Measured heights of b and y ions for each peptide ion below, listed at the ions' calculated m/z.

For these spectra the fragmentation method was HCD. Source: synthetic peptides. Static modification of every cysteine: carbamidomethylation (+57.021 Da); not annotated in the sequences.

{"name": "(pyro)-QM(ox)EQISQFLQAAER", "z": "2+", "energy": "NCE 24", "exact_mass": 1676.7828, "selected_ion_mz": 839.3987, "msms": {"175.119": [14, "y1"], "259.075": [12, "b2"], "304.162": [19, "y2"], "375.199": [30, "y3"], "388.117": [14, "b3"], "446.236": [44, "y4"], "516.176": [93, "b4"], "574.294": [44, "y5"], "629.260": [71, "b5"], "645.844": [8, "y11^2+"], "687.378": [34, "y6"], "710.365": [3, "y12^2+"], "716.292": [14, "b6"], "834.447": [39, "y7"], "844.351": [4, "b7"], "962.505": [23, "y8"], "991.419": [38, "b8"], "1049.537": [100, "y9"], "1104.503": [6, "b9"], "1162.621": [20, "y10"], "1290.680": [3, "y11"], "1303.599": [10, "b11"]}}

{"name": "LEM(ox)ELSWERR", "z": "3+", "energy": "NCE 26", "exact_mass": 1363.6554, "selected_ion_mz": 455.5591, "msms": {"175.119": [4, "y1"], "243.134": [16, "b2"], "323.675": [2, "y4^2+"], "331.220": [5, "y2"], "367.191": [6, "y5^2+"], "390.169": [2, "b3"], "423.733": [10, "y6^2+"], "488.254": [21, "y7^2+"], "561.772": [100, "y8^2+"], "626.293": [79, "y9^2+"]}}

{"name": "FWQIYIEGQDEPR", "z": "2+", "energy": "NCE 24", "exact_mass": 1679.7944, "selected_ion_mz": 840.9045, "msms": {"272.172": [19, "y2"], "334.155": [39, "b2"], "401.214": [7, "y3"], "462.214": [72, "b3"], "516.241": [7, "y4"], "553.759": [2, "y9^2+"], "575.298": [30, "b4"], "644.300": [5, "y5"], "674.331": [12, "y11^2+"], "701.321": [44, "y6"], "738.361": [19, "b5"], "767.370": [5, "y12^2+"], "830.364": [58, "y7"], "851.445": [13, "b6"], "943.448": [57, "y8"], "980.488": [8, "b7"], "1106.511": [100, "y9"], "1165.568": [2, "b9"], "1219.595": [45, "y10"], "1347.654": [23, "y11"], "1409.637": [2, "b11"]}}

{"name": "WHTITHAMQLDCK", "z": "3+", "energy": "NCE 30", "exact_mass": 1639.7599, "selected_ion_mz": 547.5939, "msms": {"147.113": [12, "y1"], "307.143": [91, "y2"], "324.146": [71, "b2"], "388.696": [21, "b6^2+"], "397.680": [2, "y6^2+"], "422.170": [16, "y3"], "424.214": [27, "b7^2+"], "425.193": [5, "b3"], "489.734": [7, "b8^2+"], "501.728": [15, "y8^2+"], "535.254": [22, "y4"], "538.277": [2, "b4"], "552.252": [22, "y9^2+"], "553.764": [11, "b9^2+"], "608.794": [6, "y10^2+"], "610.306": [1, "b10^2+"], "639.325": [6, "b5"], "659.318": [100, "y11^2+"], "663.313": [23, "y5"], "667.819": [12, "b11^2+"], "727.848": [32, "y12^2+"], "794.354": [40, "y6"], "847.421": [4, "b7"], "865.391": [41, "y7"], "978.461": [4, "b8"], "1002.450": [9, "y8"], "1103.497": [13, "y9"]}}

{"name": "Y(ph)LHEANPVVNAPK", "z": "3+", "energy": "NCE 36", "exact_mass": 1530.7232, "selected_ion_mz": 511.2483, "msms": {"147.113": [19, "y1"], "244.166": [75, "y2"], "315.203": [20, "y3"], "362.721": [21, "y7^2+"], "404.655": [8, "b6^2+"], "429.246": [18, "y4"], "453.181": [3, "b7^2+"], "494.180": [31, "b3"], "528.314": [86, "y5"], "623.223": [27, "b4"], "627.382": [24, "y6"], "694.260": [30, "b5"], "724.435": [15, "y7"], "808.303": [100, "b6"]}}

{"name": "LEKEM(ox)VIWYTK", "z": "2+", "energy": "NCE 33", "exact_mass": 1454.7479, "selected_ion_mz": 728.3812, "msms": {"147.113": [54, "y1"], "243.134": [24, "b2"], "248.160": [86, "y2"], "371.229": [12, "b3"], "411.224": [60, "y3"], "500.271": [26, "b4"], "597.303": [72, "y4"], "607.318": [100, "y9^2+"], "647.307": [12, "b5"], "655.328": [4, "b10^2+"], "671.839": [22, "y10^2+"], "710.387": [46, "y5"], "746.375": [22, "b6"], "809.456": [20, "y6"], "859.459": [16, "b7"], "956.491": [20, "y7"], "1045.539": [12, "b8"], "1085.534": [40, "y8"], "1213.629": [24, "y9"], "1309.650": [6, "b10"], "1342.671": [4, "y10"]}}